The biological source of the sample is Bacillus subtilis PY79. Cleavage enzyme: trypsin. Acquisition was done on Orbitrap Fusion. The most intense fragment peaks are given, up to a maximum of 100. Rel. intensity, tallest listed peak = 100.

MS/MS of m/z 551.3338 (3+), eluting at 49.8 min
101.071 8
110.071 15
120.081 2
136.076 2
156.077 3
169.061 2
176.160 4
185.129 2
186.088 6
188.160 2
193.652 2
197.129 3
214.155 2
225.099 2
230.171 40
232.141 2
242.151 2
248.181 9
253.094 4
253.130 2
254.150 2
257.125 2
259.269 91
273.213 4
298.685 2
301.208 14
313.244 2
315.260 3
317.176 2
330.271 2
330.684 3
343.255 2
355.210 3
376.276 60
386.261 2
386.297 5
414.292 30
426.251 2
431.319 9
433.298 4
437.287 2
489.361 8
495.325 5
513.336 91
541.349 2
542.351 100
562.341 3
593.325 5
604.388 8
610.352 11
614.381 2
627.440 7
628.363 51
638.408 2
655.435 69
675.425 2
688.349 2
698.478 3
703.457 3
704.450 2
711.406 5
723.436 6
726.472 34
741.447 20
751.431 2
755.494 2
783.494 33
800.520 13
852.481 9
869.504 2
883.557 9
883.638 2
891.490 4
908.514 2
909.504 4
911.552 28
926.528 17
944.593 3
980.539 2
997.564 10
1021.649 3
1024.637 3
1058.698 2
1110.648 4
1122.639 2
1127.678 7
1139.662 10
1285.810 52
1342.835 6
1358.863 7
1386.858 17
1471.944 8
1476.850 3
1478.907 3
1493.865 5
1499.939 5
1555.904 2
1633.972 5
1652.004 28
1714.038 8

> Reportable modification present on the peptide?
Yes, it is modified: a TMT 6/10/11-plex tag on the N-terminus and a TMT 6/10/11-plex tag on K11.

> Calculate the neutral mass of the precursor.
First m/z − 1.00728, then × 3: 1650.980 Da.

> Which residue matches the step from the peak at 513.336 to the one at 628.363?
Measured gap 115.027 versus residue mass 115.027: a match to aspartate (D).

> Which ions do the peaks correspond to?
101.071 immonium Q, 110.071 immonium H, 185.129 internal LA, 186.088 internal GQ, 214.155 internal IQ-CO, 225.099 internal DH-CO, 230.171 tag ion, 242.151 internal IQ, 253.094 internal DH, 257.125 internal AGQ, 273.213 a1, 301.208 b1, 376.276 y1, 386.297 a2, 414.292 b2, 426.251 y5-H2O 2+, 495.325 y2-H2O, 513.336 y2, 542.351 b3, 610.352 y3-H2O, 627.440 a4, 628.363 y3, 638.408 b4-NH3, 655.435 b4, 698.478 a5, 723.436 y4-H2O, 726.472 b5, 741.447 y4, 755.494 a6, 783.494 b6, 852.481 y5-NH3, 869.504 y5, 883.557 a7, 908.514 y6-H2O, 909.504 y6-NH3, 911.552 b7, 926.528 y6, 980.539 y7-NH3, 997.564 y7, 1024.637 b8, 1110.648 y8, 1122.639 b9-NH3, 1139.662 b9

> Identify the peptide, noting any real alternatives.
[TMT6plex]-AIQLAGQIDHK[TMT6plex] (99%)
Looks chimeric with: [TMT6plex]-K[TMT6plex]K[TMT6plex]PEDTIVDIK[TMT6plex] (4+, m/z 551.35): 489.361 y2, 604.388 y3, 703.457 y4, 1285.810 b5, 1386.858 b6, 1499.939 b7, 1714.038 b9